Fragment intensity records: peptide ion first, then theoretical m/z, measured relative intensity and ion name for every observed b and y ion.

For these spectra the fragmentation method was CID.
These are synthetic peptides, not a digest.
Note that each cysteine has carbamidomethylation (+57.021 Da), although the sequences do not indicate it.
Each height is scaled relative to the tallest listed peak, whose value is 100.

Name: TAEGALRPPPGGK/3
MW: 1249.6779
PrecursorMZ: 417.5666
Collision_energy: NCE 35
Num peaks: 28
131.081 1 y3^2
147.113 1 y1
173.092 19 b2
204.134 1 y2
228.134 1 y5^2
261.156 1 y3
276.661 2 y6^2
302.135 3 b3
350.193 3 b7^2
354.711 2 y7^2
358.208 1 y4
359.156 1 b4
398.719 1 b8^2
411.253 3 y8^2
430.193 1 b5
446.772 2 y9^2
447.246 2 b9^2
455.261 1 y5
475.283 31 y10^2
495.772 1 b10^2
539.804 100 y11^2
543.277 1 b6
552.314 6 y6
575.322 17 y12^2
699.378 1 b7
708.415 1 y7
821.499 1 y8
893.484 1 b9

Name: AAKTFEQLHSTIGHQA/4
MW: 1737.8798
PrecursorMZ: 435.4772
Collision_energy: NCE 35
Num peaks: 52
136.092 1 b3^2
143.081 7 b2
178.090 1 y3^2
218.114 4 y2
260.150 3 b5^2
263.143 3 y5^2
271.176 2 b3
284.144 3 y8^3
313.666 4 y6^2
324.671 24 b6^2
342.850 5 b9^3
355.172 4 y3
357.182 6 y7^2
364.525 20 y10^3
371.861 7 b10^3
372.224 2 b4
388.701 10 b7^2
405.544 14 b11^3
407.539 7 y11^3
412.194 44 y4
425.712 10 y8^2
443.238 1 b12^3
445.243 3 b8^2
456.562 4 y12^3
462.245 1 b13^3
482.254 32 y9^2
490.244 5 y13^3
507.932 19 b14^3
513.772 13 b9^2
519.293 11 b5
525.278 13 y5
532.943 93 y14^3
546.283 59 y10^2
550.618 50 b15^3
556.622 61 y15^3
557.288 100 b10^2
607.812 23 b11^2
610.805 19 y11^2
626.326 6 y6
648.335 7 b6
664.354 1 b12^2
684.339 6 y12^2
692.865 2 b13^2
713.358 5 y7
734.863 9 y13^2
761.394 1 b14^2
776.394 1 b7
834.429 1 y15^2
850.417 1 y8
889.478 1 b8
963.501 1 y9
1026.537 1 b9

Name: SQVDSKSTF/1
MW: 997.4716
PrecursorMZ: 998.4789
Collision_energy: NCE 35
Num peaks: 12
315.166 8 b3
354.166 1 y3
430.193 26 b4
482.261 37 y4
517.225 51 b5
569.293 48 y5
645.320 39 b6
684.320 30 y6
732.352 100 b7
783.388 27 y7
833.400 80 b8
911.447 1 y8

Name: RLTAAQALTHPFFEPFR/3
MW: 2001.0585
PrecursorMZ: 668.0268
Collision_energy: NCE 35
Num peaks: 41
257.161 1 b5^2
270.192 1 b2
321.190 2 b6^2
322.187 1 y2
348.179 1 y5^2
356.709 4 b7^2
371.240 1 b3
413.251 2 b8^2
419.240 23 y3
442.277 1 b4
463.775 7 b9^2
470.240 19 y7^2
513.314 2 b5
532.304 24 b10^2
538.769 9 y8^2
548.283 4 y4
589.293 3 y9^2
641.373 7 b6
645.835 1 y10^2
654.365 7 b12^2
681.354 1 y11^2
695.351 16 y5
712.410 11 b7
727.899 5 b13^2
780.902 1 y13^2
792.420 30 b14^2
816.420 1 y14^2
825.494 18 b8
840.946 1 b15^2
842.420 10 y6
866.944 1 y15^2
914.481 6 b16^2
923.486 2 y16^2
926.542 33 b9
939.472 100 y7
1063.601 17 b10
1076.531 8 y8
1160.653 1 b11
1177.579 4 y9
1290.663 1 y10
1361.700 1 y11

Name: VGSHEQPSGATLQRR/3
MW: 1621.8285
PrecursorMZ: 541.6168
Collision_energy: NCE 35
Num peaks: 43
157.097 1 b2
166.114 1 y2^2
175.119 3 y1
191.098 1 b4^2
230.143 1 y3^2
244.129 1 b3
286.685 1 y4^2
319.648 1 b6^2
331.220 1 y2
337.209 1 y5^2
368.175 1 b7^2
381.188 7 b4
401.238 1 y7^2
411.691 3 b8^2
440.201 1 b9^2
444.754 2 y8^2
459.279 2 y3
475.720 2 b10^2
493.281 54 y9^2
510.231 16 b5
526.244 8 b11^2
557.310 51 y10^2
572.363 2 y4
582.786 1 b12^2
621.831 100 y11^2
638.289 9 b6
646.815 1 b13^2
673.410 1 y5
690.361 30 y12^2
724.866 14 b14^2
733.877 30 y13^2
735.342 2 b7
744.448 1 y6
762.387 22 y14^2
801.469 1 y7
822.374 1 b8
879.396 1 b9
888.501 1 y8
950.433 1 b10
985.554 1 y9
1051.480 1 b11
1164.564 1 b12
1292.623 1 b13

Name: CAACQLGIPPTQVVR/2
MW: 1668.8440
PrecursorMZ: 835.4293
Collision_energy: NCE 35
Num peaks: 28
274.187 1 y2
303.112 2 b3
373.256 1 y3
455.279 1 y8^2
463.143 2 b4
501.314 2 y4
540.332 1 y10^2
591.201 2 b5
602.362 2 y5
604.362 1 y11^2
699.415 2 y6
704.285 7 b6
755.414 2 y14^2
761.307 5 b7
796.468 100 y7
874.391 55 b8
909.552 3 y8
966.573 10 y9
971.444 1 b9
1068.496 1 b10
1079.657 3 y10
1169.544 1 b11
1207.716 1 y11
1297.603 1 b12
1367.746 1 y12
1396.671 1 b13
1438.783 1 y13
1495.740 5 b14

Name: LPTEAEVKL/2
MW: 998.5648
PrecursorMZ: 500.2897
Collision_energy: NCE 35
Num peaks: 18
211.144 7 b2
260.197 6 y2
280.176 1 y5^2
312.192 2 b3
359.265 17 y3
395.221 5 y7^2
434.742 26 b8^2
441.234 4 b4
443.748 100 y8^2
488.308 2 y4
512.271 2 b5
559.345 11 y5
641.314 16 b6
688.388 5 y6
740.383 22 b7
789.435 23 y7
868.477 9 b8
886.488 9 y8

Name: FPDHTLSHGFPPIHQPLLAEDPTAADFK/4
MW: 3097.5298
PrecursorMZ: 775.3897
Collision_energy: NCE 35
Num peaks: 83
245.128 1 b2
249.111 1 b4^2
276.145 1 y5^2
294.181 11 y2
312.484 2 b8^3
326.669 1 y6^2
331.491 1 b9^3
356.177 1 b6^2
360.155 3 b3
375.195 9 y7^2
380.514 1 b10^3
409.208 5 y3
412.865 1 b11^3
432.709 4 y8^2
445.216 3 b12^3
468.222 13 b8^2
480.245 5 y4
482.910 8 b13^3
496.733 19 b9^2
497.214 19 b4
497.230 19 y9^2
528.597 13 b14^3
532.748 4 y10^2
551.282 4 y5
551.614 4 y15^3
570.267 57 b10^2
571.283 78 b15^3
589.290 2 y11^2
589.309 2 y16^3
598.262 7 b5
603.634 1 b16^3
618.793 7 b11^2
621.660 8 y17^3
641.328 60 b17^3
645.832 8 y12^2
652.330 5 y6
654.011 20 y18^3
667.320 6 b12^2
679.023 49 b18^3
694.359 45 y13^2
702.702 45 b19^3
703.033 45 y19^3
711.346 17 b6
722.041 12 y20^3
745.716 22 b20^3
749.383 84 y7
758.388 20 y14^2
767.727 9 y21^3
792.391 13 b14^2
796.738 4 y22^3
798.378 6 b7
816.410 3 b22^3
826.918 7 y15^2
856.421 61 b15^2
864.410 26 y8
873.771 9 b24^3
883.460 7 y16^2
897.450 12 b25^3
913.801 10 y25^3
935.793 22 b26^3
961.489 23 b17^2
980.512 100 y18^2
984.494 11 y27^3
984.815 11 b27^3
992.458 5 b9
993.452 23 y9
1018.031 12 b18^2
1054.047 15 y19^2
1064.490 33 y10
1082.557 14 y20^2
1118.071 13 b20^2
1139.527 22 b10
1175.584 25 b21^2
1177.573 19 y11
1194.603 2 y22^2
1224.111 2 b22^2
1236.580 1 b11
1274.635 2 b23^2
1290.658 2 y12
1301.669 1 y24^2
1387.710 26 y13
1446.716 1 b13
1515.769 1 y14